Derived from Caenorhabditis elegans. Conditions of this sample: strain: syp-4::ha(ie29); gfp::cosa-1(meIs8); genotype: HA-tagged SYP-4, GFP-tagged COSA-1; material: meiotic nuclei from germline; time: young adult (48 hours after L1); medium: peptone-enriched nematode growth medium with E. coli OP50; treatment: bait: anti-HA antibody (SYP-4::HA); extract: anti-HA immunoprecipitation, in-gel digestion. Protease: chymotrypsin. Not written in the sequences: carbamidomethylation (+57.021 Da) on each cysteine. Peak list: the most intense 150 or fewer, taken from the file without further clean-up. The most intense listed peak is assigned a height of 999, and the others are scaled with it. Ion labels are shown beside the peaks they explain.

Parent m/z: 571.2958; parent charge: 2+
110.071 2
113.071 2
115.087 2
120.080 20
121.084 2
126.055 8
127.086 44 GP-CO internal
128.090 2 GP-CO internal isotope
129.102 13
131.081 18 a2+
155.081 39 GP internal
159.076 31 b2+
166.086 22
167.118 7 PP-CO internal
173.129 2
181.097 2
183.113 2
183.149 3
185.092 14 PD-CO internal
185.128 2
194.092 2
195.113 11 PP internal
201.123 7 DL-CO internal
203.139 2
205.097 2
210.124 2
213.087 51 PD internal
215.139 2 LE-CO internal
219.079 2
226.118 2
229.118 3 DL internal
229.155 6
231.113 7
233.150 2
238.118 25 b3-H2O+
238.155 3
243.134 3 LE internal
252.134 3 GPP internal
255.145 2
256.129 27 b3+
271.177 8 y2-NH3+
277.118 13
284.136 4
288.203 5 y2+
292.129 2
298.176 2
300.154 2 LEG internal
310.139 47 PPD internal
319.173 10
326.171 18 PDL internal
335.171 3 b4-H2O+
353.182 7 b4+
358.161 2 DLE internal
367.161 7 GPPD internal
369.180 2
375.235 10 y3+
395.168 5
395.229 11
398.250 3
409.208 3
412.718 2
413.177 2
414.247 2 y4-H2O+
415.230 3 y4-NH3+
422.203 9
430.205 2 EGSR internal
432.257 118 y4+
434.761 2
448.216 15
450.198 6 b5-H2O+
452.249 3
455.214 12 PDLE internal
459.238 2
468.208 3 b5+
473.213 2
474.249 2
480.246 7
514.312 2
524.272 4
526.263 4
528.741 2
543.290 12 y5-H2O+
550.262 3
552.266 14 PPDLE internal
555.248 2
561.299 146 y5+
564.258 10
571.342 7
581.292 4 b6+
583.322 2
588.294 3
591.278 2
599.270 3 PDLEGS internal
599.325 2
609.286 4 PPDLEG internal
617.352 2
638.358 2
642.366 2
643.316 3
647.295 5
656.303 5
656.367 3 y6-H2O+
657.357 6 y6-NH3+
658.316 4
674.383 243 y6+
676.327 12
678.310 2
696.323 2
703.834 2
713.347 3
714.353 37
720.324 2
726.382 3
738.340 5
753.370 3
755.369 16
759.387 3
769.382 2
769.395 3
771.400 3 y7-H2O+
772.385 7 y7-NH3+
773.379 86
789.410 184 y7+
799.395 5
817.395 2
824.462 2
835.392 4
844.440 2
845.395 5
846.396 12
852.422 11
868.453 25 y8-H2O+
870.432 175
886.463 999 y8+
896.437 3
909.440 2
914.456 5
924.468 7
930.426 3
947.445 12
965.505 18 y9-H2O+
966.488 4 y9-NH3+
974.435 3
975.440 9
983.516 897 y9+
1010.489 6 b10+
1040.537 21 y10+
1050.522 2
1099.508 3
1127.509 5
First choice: TGPPDLEGSRL
Estimated probability: 99%
Runners-up: -
Elemental formula: C48H80N14O18; Theoretical neutral mass: 1140.5775 Da; Matched intensity: 81%; From protein: Probable delta-1-pyrroline-5-carboxylate synthase (alh-13, P54889); Residues: 269-279; Measured neutral mass: 1140.577 Da